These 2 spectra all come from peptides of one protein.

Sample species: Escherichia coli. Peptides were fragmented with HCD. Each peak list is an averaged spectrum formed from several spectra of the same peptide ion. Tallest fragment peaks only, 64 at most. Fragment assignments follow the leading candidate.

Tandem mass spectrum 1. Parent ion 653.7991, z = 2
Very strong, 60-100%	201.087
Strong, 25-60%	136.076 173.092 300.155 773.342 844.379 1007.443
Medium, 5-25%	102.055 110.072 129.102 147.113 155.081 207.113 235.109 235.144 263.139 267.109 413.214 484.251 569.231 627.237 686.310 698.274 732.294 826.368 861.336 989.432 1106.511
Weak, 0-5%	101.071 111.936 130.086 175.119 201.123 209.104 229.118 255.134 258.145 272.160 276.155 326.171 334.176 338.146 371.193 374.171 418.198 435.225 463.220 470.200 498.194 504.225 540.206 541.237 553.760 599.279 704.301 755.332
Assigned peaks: 102.055 -> imm(E), 110.072 -> imm(H), 129.102 -> y1-H2O, 130.086 -> y1-NH3, 136.076 -> imm(Y), 147.113 -> y1, 173.092 -> a2, 201.087 -> b2, 201.123 -> int. EV-CO, 207.113 -> int. YA-CO, 209.104 -> int. AH, 229.118 -> int. EV, 235.109 -> int. YA, 235.144 -> int. VY-CO, 258.145 -> y2-H2O, 263.139 -> int. VY, 267.109 -> int. HE, 272.160 -> a3, 276.155 -> y2, 300.155 -> b3, 334.176 -> int. VYA, 338.146 -> int. AHE, 413.214 -> y3, 435.225 -> a4, 463.220 -> b4, 484.251 -> y4, 504.225 -> y9^2+, 553.760 -> y10^2+, 599.279 -> y5, 686.310 -> y6, 755.332 -> y7-H2O, 773.342 -> y7, 826.368 -> y8-H2O, 844.379 -> y8, 989.432 -> y9-H2O, 1007.443 -> y9, 1106.511 -> y10
Peptide candidates:
#1 AEVYASSDAHEK: 99%

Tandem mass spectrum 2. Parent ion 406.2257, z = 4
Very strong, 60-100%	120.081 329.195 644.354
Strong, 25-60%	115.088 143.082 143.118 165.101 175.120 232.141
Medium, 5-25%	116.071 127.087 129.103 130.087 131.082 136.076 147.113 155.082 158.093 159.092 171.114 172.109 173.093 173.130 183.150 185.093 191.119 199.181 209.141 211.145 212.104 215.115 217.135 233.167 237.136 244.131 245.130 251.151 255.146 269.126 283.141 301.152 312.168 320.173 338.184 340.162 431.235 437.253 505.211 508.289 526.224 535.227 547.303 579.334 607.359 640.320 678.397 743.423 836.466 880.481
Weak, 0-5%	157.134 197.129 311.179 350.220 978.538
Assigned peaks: 115.088 -> a2, 120.081 -> imm(F), 127.087 -> int. PG-CO, 143.082 -> b2, 143.118 -> int. GL-CO, 155.082 -> int. PG, 158.093 -> y1-NH3, 165.101 -> y3^2+, 171.114 -> int. GL, 175.120 -> y1, 197.129 -> int. VP, 209.141 -> int. HV-CO, 212.104 -> b3-H2O, 215.115 -> y2-NH3, 217.135 -> int. PF-CO, 232.141 -> y2, 237.136 -> int. HV, 245.130 -> int. PF, 251.151 -> int. IH, 283.141 -> b4-H2O, 301.152 -> b4, 311.179 -> y3-H2O, 312.168 -> y3-NH3, 320.173 -> int. SIH-H2O, 329.195 -> y3, 338.184 -> int. SIH, 350.220 -> int. IHV, 431.235 -> b10-H2O^2+, 437.253 -> int. SIHV, 547.303 -> y5, 644.354 -> y6, 743.423 -> y7, 880.481 -> y8, 978.538 -> b11
Peptide candidates:
#1 AASAAGLSIHVPFAPGR: 99%

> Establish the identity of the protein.
Catalase-peroxidase (katG, P13029).

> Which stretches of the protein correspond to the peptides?
AASAAGLSIHVPFAPGR (540-556), AEVYASSDAHEK (694-705).

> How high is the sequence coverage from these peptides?
Residues covered: 29; residues in the protein: 726; coverage: 4%.